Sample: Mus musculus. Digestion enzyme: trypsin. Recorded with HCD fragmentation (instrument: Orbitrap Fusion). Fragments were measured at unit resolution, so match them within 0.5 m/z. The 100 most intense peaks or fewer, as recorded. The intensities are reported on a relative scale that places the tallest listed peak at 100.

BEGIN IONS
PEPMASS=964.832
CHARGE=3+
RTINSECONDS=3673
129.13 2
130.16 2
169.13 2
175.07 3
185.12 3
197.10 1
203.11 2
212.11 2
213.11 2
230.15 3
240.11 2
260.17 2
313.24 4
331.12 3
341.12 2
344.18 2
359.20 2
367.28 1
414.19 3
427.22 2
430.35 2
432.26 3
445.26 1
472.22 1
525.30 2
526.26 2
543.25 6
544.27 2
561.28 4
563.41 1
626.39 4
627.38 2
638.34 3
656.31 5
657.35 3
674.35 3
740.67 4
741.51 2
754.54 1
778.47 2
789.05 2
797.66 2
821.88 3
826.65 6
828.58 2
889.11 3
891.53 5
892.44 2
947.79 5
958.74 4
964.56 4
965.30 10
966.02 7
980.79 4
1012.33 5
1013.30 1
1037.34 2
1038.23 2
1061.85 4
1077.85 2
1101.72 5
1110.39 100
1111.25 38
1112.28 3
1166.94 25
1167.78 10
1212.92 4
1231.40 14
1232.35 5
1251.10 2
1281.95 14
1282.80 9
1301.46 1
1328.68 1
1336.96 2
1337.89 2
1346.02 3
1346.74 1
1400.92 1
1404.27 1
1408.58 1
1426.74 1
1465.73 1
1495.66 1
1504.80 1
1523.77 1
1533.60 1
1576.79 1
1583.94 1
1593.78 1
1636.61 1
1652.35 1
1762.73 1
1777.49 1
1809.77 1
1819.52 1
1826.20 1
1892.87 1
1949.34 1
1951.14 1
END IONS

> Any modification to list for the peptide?
Negative.

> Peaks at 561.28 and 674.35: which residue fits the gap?
The peaks are 113.07 apart, matching leucine or isoleucine (L/I) with residue mass 113.08.

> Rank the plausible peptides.
1. TTQTELPVENQPRPTAGDEMAPVGILK - 0.99

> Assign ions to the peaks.
1110.39	y(21)++
1166.94	y(22)++
1281.95	y(24)++
1231.40	y(23)++
543.25	b(5)-H2O
826.65	y(16)++
1012.33	y(19)++
656.31	b(6)-H2O
947.79	y(18)++
1061.85	y(20)++
313.24	b(3)-H2O
740.67	y(21)+++
561.28	b(5)
626.39	y(6)
185.12	b(2)-H2O
432.26	b(4)
331.12	b(3)
1346.02	y(25)++
674.35	b(6)
175.07	a(2)
414.19	b(4)-H2O
260.17	y(2)
430.35	y(4)
203.11	b(2)
129.13	y(1)-H2O
544.27	b(5)-H2O isotope

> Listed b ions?
b2, b3, b4, b5 and b6.